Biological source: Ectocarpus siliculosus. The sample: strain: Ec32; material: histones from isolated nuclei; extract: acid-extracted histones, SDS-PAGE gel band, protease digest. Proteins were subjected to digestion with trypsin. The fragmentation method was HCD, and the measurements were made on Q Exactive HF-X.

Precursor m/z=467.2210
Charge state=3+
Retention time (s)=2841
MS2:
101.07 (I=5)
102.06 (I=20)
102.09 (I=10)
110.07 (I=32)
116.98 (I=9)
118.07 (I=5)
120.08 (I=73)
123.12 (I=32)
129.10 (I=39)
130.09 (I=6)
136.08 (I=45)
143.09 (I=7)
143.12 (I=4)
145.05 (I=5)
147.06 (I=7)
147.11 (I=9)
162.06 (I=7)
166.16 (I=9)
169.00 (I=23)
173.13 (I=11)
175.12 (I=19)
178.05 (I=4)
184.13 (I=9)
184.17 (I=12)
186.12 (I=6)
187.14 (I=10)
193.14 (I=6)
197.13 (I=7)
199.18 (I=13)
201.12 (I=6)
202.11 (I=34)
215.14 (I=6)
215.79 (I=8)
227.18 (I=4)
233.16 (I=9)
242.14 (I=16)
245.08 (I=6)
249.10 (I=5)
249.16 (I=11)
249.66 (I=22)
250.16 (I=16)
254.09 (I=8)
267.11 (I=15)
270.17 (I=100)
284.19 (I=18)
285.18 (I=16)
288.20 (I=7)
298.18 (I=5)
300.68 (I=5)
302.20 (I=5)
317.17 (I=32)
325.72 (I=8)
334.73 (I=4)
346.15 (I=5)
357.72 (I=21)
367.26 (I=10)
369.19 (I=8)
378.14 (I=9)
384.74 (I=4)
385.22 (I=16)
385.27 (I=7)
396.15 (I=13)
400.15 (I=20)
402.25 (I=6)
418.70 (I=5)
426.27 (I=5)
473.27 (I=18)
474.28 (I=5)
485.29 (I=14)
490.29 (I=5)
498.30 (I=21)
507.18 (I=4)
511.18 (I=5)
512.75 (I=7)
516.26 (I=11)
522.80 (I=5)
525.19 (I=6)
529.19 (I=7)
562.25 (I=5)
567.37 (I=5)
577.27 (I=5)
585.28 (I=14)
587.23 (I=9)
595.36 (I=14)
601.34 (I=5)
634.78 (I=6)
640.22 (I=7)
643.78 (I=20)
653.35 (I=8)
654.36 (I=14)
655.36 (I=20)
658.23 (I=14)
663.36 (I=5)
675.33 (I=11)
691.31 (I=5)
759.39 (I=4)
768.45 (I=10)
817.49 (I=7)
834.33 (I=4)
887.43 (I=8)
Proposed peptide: LLRDPFEEHED
ID confidence: secure
Chemical formula: C61H90N16O22
Mass error: -0.3 ppm
Share of listed intensity explained: 29%
Protein: Protein PsbN (psbN, D1J720)
Residues the ladder does not order: R3-D4, H9-D11
Fragment ions: y3 = 400.15; y4 = 529.19; y5 = 658.23; y10++ = 643.78; b2 = 227.18; b4 = 498.30; b4++ = 249.66; b5 = 595.36; b5++ = 298.18; y2-H2O = 245.08; y4-H2O = 511.18; y5-H2O = 640.22; y10-H2O++ = 634.78; a2 = 199.18; a5 = 567.37; RDP internal = 369.19; EEH-H2O internal = 378.14; LRD internal = 385.22; EEH internal = 396.15; RDPF internal = 516.26; EEHE internal = 525.19; Imm-E = 102.06; Imm-H = 110.07; Imm-F = 120.08